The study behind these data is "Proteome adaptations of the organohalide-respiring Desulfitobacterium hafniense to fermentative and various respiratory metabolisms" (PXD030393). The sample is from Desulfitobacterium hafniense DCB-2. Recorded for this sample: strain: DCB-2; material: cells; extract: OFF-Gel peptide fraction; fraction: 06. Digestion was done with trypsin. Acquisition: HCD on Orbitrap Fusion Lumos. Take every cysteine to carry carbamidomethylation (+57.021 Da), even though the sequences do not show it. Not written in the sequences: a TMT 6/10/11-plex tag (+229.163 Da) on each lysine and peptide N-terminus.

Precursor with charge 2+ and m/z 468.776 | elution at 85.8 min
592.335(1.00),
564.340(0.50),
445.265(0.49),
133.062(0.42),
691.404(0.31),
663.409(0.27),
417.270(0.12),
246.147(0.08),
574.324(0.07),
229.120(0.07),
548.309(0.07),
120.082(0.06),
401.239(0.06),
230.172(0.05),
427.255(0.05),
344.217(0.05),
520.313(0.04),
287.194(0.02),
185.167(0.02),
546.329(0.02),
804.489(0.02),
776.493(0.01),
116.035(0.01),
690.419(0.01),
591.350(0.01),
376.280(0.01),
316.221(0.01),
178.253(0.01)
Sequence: GGTFVLN
Match confidence: confident, 99%
Alternative assignments: nothing close
Elemental formula: C40[13C]4H70N9[15N]O12
Share of listed intensity explained: 94%
Cleavages seen: 6 of 6
Cleavage: one end was not made by the enzyme
Identified fragments:
592.335(1.00) "b4",
564.340(0.50) "a4",
445.265(0.49) "b3",
133.062(0.42) "y1",
691.404(0.31) "b5",
663.409(0.27) "a5",
417.270(0.12) "a3",
246.147(0.08) "y2",
574.324(0.07) "b4-H2O",
229.120(0.07) "y2-NH3",
548.309(0.07) "?",
120.082(0.06) "imm F",
401.239(0.06) "?",
230.172(0.05) "cleaved tag",
427.255(0.05) "b3-H2O",
344.217(0.05) "b2",
520.313(0.04) "?",
287.194(0.02) "b1",
185.167(0.02) "?",
546.329(0.02) "?",
804.489(0.02) "b6",
776.493(0.01) "a6",
116.035(0.01) "y1-NH3",
690.419(0.01) "?",
591.350(0.01) "?",
376.280(0.01) "?",
316.221(0.01) "a2",
178.253(0.01) "?"